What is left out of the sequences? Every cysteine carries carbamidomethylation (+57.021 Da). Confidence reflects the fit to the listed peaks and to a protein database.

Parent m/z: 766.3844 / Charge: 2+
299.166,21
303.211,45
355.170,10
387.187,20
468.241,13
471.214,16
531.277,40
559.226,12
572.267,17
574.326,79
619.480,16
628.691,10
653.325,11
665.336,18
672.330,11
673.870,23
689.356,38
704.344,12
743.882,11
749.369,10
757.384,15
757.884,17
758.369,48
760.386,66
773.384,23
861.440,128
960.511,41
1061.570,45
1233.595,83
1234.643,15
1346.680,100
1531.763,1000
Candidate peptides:
- GQLGDTVTADGVDKR, very strong, 99%
Formula: C62H106N20O25
Error: -6.2 ppm
Precursor neutral mass: 1530.754 Da
Order not shown by the fragments: G1-Q2, G4-D5, G11-D13, K14-R15
Labelled peaks: 299.166 -> b3, 303.211 -> y2, 387.187 -> int. LGDT, 471.214 -> b5, 531.277 -> y10^2+, 572.267 -> b6, 574.326 -> y5, 653.325 -> b7-H2O, 665.336 -> y13-NH3^2+, 672.330 -> y6-NH3, 689.356 -> y6, 757.384 -> parent-H2O^2+, 757.884 -> parent-NH3^2+, 760.386 -> y7, 861.440 -> y8, 960.511 -> y9, 1061.570 -> y10, 1233.595 -> y12, 1346.680 -> y13, 1531.763 -> parent

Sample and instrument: Protease for the digest: trypsin.